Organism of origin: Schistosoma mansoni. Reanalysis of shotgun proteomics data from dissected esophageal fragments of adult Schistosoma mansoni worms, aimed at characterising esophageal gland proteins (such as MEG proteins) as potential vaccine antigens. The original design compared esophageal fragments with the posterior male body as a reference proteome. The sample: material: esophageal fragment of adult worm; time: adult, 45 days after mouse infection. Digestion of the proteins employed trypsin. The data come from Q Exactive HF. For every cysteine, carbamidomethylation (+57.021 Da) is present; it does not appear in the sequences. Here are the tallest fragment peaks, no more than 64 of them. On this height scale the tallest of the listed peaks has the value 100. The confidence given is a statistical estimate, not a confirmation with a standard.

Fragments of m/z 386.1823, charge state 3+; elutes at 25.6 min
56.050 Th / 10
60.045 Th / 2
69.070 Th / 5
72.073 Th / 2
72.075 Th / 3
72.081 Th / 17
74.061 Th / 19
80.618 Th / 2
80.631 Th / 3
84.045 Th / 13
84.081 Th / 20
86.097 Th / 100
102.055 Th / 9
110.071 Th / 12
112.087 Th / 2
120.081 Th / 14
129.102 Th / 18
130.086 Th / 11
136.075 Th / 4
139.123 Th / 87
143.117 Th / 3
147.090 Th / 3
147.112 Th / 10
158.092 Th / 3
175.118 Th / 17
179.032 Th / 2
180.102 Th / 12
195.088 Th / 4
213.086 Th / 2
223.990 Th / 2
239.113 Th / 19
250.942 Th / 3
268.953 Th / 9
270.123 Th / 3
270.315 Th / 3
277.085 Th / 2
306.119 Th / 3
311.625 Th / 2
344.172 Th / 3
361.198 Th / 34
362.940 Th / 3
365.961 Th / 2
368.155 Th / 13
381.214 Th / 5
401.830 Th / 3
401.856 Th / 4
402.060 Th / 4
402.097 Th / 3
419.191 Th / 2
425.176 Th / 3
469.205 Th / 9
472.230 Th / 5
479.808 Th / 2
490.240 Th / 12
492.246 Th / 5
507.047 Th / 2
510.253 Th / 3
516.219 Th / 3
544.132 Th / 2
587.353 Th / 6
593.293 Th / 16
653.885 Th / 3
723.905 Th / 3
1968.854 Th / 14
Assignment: THETPTEWR - high
Modified residues: none
Matched intensity: 28%
Cleavages seen: 6 of 8
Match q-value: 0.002
From protein: XRN2-binding (XTBD) domain-containing protein (G4VEY1)
Precursor neutral mass: 1155.525 Da
Residues whose order the peaks leave open: T1-H2, P5-T6
Fragment ions:
mz,ion
175.118,y1
361.198,y2
490.240,y3
239.113,b2
368.155,b3
469.205,b4
158.092,y1-NH3
344.172,y2-NH3
472.230,y3-H2O
74.061,a1
84.045,E-H2O immonium
102.055,E immonium
110.071,H immonium
112.087,R-NH3 immonium